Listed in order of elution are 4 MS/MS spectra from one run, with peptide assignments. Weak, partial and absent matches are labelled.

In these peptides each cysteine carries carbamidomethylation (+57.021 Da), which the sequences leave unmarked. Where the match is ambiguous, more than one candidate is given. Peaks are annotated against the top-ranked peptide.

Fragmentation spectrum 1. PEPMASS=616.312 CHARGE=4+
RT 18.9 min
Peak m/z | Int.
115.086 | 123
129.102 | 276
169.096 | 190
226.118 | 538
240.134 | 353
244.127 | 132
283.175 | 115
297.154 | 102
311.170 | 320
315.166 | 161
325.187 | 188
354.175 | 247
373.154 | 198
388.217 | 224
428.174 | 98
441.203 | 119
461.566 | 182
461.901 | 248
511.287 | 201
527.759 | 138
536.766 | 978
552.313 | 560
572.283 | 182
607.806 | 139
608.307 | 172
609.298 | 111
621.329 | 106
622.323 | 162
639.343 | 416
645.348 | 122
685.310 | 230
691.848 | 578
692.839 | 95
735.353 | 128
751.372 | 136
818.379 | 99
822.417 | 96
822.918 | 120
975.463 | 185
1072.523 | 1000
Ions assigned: y1-H2O+ 129.102, internal AP 169.096, b2-H2O+ 226.118, internal PAA 240.134, b2+ 244.127, b3-H2O+ 297.154, b6-H2O++ 311.170, b3+ 315.166, internal PVQ 325.187, internal QPQ 354.175, y4+ 388.217, internal PGGTD 428.174, y15+++ 461.566, y15+++ 13C 461.901, b5+ 511.287, y11-H2O++ 527.759, y11++ 536.766, y12++ 572.283, y13++ 607.806, y19+++ 608.307, internal PQQSPA 609.298, b6-H2O+ 621.329, b6-NH3+ 622.323, b6+ 639.343, y6+ 645.348, y15++ 691.848, y16++ 735.353, y10+ 975.463, y11+ 1072.523
Possible sequences:
- DKAPVQPQQSPAAAPGGTDEKPSGK selected as M+1, fairly confident
Monoisotopic mass: 2460.2245 Da
Share of listed intensity explained: 81%
Cleavages seen: 12 of 24
Stretches of unproven order: D1-K2, P4-V5, P7-Q9, P11-A12, G16-D19, E20-K21, P22-K25

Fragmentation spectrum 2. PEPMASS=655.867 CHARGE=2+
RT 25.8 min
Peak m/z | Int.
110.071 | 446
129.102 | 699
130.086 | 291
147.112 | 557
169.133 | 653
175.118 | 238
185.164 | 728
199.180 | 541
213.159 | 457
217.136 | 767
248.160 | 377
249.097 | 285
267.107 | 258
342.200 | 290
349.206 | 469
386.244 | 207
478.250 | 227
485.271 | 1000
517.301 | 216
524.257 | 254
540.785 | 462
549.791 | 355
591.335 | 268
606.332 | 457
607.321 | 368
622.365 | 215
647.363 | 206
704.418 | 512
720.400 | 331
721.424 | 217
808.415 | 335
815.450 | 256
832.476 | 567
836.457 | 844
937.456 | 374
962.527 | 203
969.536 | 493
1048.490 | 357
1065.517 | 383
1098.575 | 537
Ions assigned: immonium H 110.071, y1-H2O+ 129.102, y1-NH3+ 130.086, y1+ 147.112, a2+ 185.164, b2+ 213.159, y2+ 248.160, internal EH-H2O 249.097, internal EH 267.107, b3+ 342.200, y3+ 349.206, y4+ 478.250, y8++ 485.271, y9-H2O++ 540.785, y9++ 549.791, y5+ 591.335, y10++ 606.332, b5+ 607.321, y6+ 704.418, b6+ 720.400, y7-NH3+ 815.450, y7+ 832.476, b8+ 962.527, y8+ 969.536, y9+ 1098.575
Possible sequences:
- VLEHQLLQ[Deamidated]TTK, confident
Monoisotopic mass: 1309.7242 Da
Share of listed intensity explained: 65%
Cleavages seen: 10 of 10
Stretches of unproven order: none

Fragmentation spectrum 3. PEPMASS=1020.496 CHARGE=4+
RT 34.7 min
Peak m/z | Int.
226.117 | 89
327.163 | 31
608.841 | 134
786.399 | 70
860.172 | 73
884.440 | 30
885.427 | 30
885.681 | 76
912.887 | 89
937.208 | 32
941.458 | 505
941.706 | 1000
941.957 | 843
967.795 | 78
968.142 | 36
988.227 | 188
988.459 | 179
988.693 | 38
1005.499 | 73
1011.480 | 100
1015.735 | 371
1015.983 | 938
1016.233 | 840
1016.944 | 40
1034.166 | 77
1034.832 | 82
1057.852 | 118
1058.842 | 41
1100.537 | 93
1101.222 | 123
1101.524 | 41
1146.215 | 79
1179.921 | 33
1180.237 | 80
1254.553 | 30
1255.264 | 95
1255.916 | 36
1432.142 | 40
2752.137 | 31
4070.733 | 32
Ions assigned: internal PQT 327.163, y10++ 608.841, y13++ 786.399, y33++++ 941.458, y33++++ 13C 941.706, y33++++ 13C2 941.957, b26+++ 988.459, parent-H2O++++ 1015.735, parent-NH3++++ 1015.983, parent-NH3++++ 13C 1016.233, y27+++ 1034.166, y28+++ 1057.852, y29+++ 1100.537, y30+++ 1146.215, y31+++ 1179.921
Possible sequences:
- EWPQTHQASISYTGPTERPPNEPEETPVQRPSLYR selected as M+1, tentative
- EWPQTHQASISYTGPTERPPN[Deamidated]EPEETPVQRPSLYR, doubtful

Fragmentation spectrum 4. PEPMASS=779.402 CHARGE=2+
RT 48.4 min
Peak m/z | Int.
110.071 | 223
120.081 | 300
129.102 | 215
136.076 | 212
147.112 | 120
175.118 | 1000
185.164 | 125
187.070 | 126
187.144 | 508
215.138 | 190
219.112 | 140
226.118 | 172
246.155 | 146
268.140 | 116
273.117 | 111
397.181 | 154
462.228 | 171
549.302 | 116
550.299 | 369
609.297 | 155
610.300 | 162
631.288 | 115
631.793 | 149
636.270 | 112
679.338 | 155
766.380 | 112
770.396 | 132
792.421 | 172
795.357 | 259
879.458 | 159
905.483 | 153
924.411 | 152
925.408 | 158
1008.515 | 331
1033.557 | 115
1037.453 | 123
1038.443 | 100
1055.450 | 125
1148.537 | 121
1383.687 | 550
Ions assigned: immonium F 120.081, y1+ 175.118, b2+ 268.140, y2-NH3+ 273.117, b3+ 397.181, y4+ 550.299, b5-NH3+ 636.270, y5+ 679.338, b6+ 766.380, parent-H2O++ 770.396, y6+ 792.421, b7+ 879.458, b8+ 1008.515, y8+ 1033.557, b11+ 1383.687
Possible sequences:
- [Gln->pyro-Glu]-QREQQLLEFLDR, confident
Monoisotopic mass: 1556.7947 Da
Share of listed intensity explained: 48%
Cleavages seen: 7 of 11
Stretches of unproven order: Q1-R2, Q5-L6, F9-D11

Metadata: The specimen is from Homo sapiens. The protease here was trypsin. Fragmentation was carried out by HCD.